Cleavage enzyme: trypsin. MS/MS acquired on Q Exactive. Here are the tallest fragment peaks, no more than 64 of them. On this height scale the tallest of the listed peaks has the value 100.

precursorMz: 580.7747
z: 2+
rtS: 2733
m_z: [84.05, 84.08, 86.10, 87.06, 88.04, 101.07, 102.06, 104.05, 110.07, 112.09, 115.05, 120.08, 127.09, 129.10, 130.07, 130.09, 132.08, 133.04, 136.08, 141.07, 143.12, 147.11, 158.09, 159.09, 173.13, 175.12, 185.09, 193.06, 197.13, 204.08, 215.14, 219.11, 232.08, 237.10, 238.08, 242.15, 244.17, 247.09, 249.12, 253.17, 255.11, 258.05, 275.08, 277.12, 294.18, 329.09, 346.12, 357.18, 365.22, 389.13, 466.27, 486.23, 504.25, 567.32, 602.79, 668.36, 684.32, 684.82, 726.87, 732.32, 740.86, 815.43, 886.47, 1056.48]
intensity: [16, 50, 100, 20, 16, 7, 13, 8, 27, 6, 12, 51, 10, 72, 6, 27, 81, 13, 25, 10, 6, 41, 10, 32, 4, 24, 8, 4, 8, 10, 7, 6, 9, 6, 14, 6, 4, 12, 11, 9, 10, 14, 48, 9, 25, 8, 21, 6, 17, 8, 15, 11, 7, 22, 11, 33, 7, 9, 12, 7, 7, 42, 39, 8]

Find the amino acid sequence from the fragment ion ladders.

Precursor record: m/z 580.7747 | charge 2+ | neutral mass 1159.535 Da.

The y series is read from the C-terminus and starts from water plus a proton (19.018):
y1 147.11: +128.09 = K
y2 294.18: +147.07 = F
y3 365.22: +71.04 = A
y4 466.27: +101.05 = T
y5 567.32: +101.05 = T
y6 668.36: +101.04 = T
y7 815.43: +147.07 = F
y8 886.47: +71.04 = A
Delta mass, final y ion to intact peptide (MH+): 274.07 = a gap that could be C(+57.02) + N

Beginning at a proton (1.007), read the b ions from the N-terminus:
b2 275.08: +274.07 = a gap that could be C(+57.02) + N
b3 346.12: +71.04 = A

Partial sequence: <gap 274.07>AFTTTAFK.

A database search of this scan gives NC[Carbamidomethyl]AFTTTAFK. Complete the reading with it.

The gap of 274.07 is NC[Carbamidomethyl], calculated 274.074.
Peptide mass: 1159.533 Da (calculated).

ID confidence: 0.99
Peaks accounted for: y(1) (147.11), y(2) (294.18), y(3) (365.22), y(4) (466.27), y(5) (567.32), y(6) (668.36), y(7) (815.43), y(8) (886.47), b(2) (275.08), b(3) (346.12), y(1)-H2O (129.10), y(1)-NH3 (130.09), b(2)-NH3 (258.05), b(3)-NH3 (329.09), a(1) (87.06), a(2) (247.09), imm. K-NH3 (84.08), imm. F (120.08), imm. C(cam) (133.04)